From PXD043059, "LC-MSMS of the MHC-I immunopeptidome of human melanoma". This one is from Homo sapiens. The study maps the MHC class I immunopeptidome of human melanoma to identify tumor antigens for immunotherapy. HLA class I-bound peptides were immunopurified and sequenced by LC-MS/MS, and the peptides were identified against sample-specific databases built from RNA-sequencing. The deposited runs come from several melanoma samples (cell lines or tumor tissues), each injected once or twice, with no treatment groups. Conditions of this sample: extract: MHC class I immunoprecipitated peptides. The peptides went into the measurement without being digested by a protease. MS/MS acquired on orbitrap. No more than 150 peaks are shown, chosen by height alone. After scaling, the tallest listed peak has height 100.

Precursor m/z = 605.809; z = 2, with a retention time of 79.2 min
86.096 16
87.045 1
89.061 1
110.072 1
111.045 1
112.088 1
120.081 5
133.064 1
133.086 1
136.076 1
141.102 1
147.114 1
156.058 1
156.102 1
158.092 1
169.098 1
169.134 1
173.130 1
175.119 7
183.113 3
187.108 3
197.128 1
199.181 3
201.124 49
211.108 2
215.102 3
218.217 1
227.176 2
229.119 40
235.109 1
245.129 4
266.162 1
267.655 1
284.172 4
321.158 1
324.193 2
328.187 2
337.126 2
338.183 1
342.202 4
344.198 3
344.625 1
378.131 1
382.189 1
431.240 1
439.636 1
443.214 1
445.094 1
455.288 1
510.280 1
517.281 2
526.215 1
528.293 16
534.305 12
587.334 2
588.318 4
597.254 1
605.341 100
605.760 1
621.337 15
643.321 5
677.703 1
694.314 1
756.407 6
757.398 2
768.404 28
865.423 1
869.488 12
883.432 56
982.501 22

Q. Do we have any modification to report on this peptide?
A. None to report.

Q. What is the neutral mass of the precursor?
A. That works out to 1209.603 Da: (m/z − 1.00728) × 2.

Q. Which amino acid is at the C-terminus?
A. R = arginine.

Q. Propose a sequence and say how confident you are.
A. DLVDFSPVYR
Confidence in the match: very strong, 99%

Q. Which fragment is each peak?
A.
86.096  imm L/I
112.088  imm R-NH3
120.081  imm F
136.076  imm Y
158.092  y1-NH3
169.134  internal-PV-CO
175.119  y1
187.108  internal-VD-CO
197.128  internal-PV
201.124  a2
211.108  b2-H2O
215.102  internal-VD
229.119  b2
235.109  internal-FS
321.158  y2-NH3
328.187  b3
338.183  y2
443.214  b4
517.281  y4-NH3
534.305  y4
621.337  y5
768.404  y6
865.423  y7-H2O
883.432  y7
982.501  y8
Probably co-isolated: EVILIDPFHK [z=2] - y1 147.114, y2 284.172, b3 342.202, y3 431.240, b4 455.288, y4 528.293, y5 643.321, y6 756.407, y7 869.488